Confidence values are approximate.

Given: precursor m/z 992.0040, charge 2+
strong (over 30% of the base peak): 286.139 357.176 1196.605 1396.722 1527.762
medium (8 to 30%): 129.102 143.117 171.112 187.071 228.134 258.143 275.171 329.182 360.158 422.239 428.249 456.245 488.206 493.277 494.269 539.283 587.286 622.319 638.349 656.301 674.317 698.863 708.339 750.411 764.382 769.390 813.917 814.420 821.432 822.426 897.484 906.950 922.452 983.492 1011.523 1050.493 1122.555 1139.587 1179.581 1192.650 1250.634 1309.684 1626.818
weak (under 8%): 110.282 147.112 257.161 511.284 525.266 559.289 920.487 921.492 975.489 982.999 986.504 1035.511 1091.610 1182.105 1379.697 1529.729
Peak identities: y1 +K (147.112), y2 +Q (275.171), y3 +F (422.239), y4 +A (493.277), y5 +E (622.319), y6 +K (750.411), y7 +F (897.484), y8 +N (1011.523), y9 +Q (1139.587), y10 +G (1196.605), y11 +I (1309.684), y12 +S (1396.722), y12^2 (698.863), y13 +M (1527.762), y13^2 (764.382), y14 +V (1626.818), y14^2 (813.917), y16^2 +GE (906.950), b2 +AV (171.112), b3 +G (228.134), b4 +E (357.176), b5 +V (456.245), b6 +M (587.286), b7 +S (674.317), y1-H2O (129.102), y2-H2O (257.161), y2-NH3 (258.143), y9-NH3 (1122.555), y10-NH3 (1179.581), y12-NH3 (1379.697), b7-H2O (656.301), b8-H2O (769.390), a2 (143.117), a4 (329.182), a5 (428.249), a6 (559.289), precursor-H2O^2 (982.999), precursor-NH3^2 (983.492), GE internal (187.071), VGE internal (286.139), EVM internal (360.158), y14^2+i (814.420)
Suggested sequence: AVGEVMSIGQNFKEAFQK
Estimated probability: 99%
PTMs: none
Chemical formula: C88H139N23O27S
Calculated monoisotopic mass: 1981.9931 Da
Share of listed intensity explained: 81%

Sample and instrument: Sample species: Akkermansia muciniphila ATCC BAA-835. Recorded for this sample: strain: MucT (ATCC BAA-835); material: cells; medium: basal medium; treatment: vehicle control; time: 12 h. Cleaved with trypsin. Tandem mass spectra were obtained on Orbitrap Exploris 480 by means of HCD fragmentation.